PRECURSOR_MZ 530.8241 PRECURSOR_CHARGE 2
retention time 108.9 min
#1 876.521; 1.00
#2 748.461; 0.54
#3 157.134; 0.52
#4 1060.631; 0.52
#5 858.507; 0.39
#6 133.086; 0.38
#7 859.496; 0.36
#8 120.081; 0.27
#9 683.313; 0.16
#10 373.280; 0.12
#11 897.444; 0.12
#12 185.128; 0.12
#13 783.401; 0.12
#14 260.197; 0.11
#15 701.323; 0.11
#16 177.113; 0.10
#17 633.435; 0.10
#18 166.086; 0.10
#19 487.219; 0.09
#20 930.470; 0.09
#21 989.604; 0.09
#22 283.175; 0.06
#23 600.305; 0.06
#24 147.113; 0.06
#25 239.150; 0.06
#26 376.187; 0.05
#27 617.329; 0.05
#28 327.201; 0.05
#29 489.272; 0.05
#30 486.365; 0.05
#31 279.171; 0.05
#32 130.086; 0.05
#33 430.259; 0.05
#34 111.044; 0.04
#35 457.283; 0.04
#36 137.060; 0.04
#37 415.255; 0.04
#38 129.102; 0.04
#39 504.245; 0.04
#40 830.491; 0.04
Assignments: 147.113 (y1); 260.197 (y2); 373.280 (y3); 486.365 (y4); 633.435 (y5); 748.461 (y6); 876.521 (y7); 989.604 (y8); 185.128 (b2); 129.102 (y1-H2O); 130.086 (y1-NH3); 858.507 (y7-H2O); 859.496 (y7-NH3); 157.134 (a2); 376.187 (int(DFL)); 489.272 (int(DFLL)); 504.245 (int(LQDF)); 120.081 (Imm-F)
ID: ALQDFLLLK
Assignment confidence: confident
Elemental formula: C51H85N11O13; Monoisotopic mass: 1059.6328 Da; Matched intensity: 62%; Bonds covered: 8 of 8; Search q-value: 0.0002; From protein: Dehydrogenase/reductase SDR family member 9 (DHRS9, Q9BPW9); Organism: Homo sapiens; Precursor neutral mass: 1059.634 Da

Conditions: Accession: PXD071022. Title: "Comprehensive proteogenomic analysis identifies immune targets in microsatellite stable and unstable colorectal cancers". The analysed material came from Homo sapiens. Recorded for this sample: material: primary tumor tissue (colon); clinical group: colorectal adenocarcinoma; extract: HLA class I peptides (W6/32 immunoprecipitation). Undigested sample; no protease applied. The data come from Orbitrap Ascend.